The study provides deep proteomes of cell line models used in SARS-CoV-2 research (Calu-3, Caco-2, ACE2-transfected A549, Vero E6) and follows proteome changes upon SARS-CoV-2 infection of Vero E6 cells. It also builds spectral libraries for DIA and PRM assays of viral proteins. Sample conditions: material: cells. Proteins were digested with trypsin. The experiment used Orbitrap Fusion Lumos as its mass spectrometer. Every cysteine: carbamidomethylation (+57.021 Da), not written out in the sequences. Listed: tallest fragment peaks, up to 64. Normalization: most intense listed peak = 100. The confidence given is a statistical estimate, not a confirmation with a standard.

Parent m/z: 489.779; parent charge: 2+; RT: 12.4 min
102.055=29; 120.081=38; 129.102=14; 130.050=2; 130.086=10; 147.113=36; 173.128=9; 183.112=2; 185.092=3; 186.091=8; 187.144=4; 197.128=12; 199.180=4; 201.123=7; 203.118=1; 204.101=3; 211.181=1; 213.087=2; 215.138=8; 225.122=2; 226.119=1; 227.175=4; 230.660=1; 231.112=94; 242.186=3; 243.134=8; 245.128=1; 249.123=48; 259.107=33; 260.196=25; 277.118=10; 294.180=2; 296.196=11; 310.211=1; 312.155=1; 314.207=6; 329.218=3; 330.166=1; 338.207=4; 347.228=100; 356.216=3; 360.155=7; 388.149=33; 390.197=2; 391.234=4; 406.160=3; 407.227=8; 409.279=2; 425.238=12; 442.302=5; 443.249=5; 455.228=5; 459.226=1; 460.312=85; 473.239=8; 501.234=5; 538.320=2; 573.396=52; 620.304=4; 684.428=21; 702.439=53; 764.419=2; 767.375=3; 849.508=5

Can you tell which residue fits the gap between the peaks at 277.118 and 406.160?
The spacing comes out at 129.042. That corresponds to glutamate (E), residue mass 129.043.

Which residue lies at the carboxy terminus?
The residue is lysine (K).

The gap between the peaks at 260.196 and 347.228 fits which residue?
Spacing 87.032 -> serine (S), residue mass 87.032.

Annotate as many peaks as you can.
[(347.228, "y3"), (460.312, "y4"), (702.439, "y6"), (573.396, "y5"), (249.123, "a2"), (120.081, "imm. F"), (147.113, "y1"), (259.107, "b2-H2O"), (388.149, "b3-H2O"), (102.055, "a1"), (260.196, "y2"), (684.428, "y6-H2O"), (129.102, "y1-H2O"), (296.196, "internal IIS-H2O"), (130.086, "y1-NH3"), (277.118, "b2"), (173.128, "internal IS-CO"), (243.134, "internal EI"), (215.138, "internal EI-CO"), (201.123, "internal IS"), (314.207, "internal IIS"), (442.302, "y4-H2O"), (849.508, "y7"), (443.249, "internal EIIS"), (501.234, "b4-H2O"), (227.175, "internal II"), (338.207, "internal EII-H2O"), (199.180, "internal II-CO"), (356.216, "internal EII"), (406.160, "b3"), (242.186, "y2-H2O"), (329.218, "y3-H2O"), (183.112, "internal IS-H2O"), (225.122, "internal EI-H2O"), (230.660, "y4++")]

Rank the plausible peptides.
EFEIISLK (prob. 99%)

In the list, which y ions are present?
y1, y2, y3, y4, y5, y6 and y7.

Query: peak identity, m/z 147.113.
The ion y1 gives the peak at m/z 147.113; it corresponds to the last residue (K), charge 1+.

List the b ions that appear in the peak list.
b2 and b3.

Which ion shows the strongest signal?
Ion: y3. m/z: 347.228. Corresponds to the last 3 residues (SLK), charge 1+.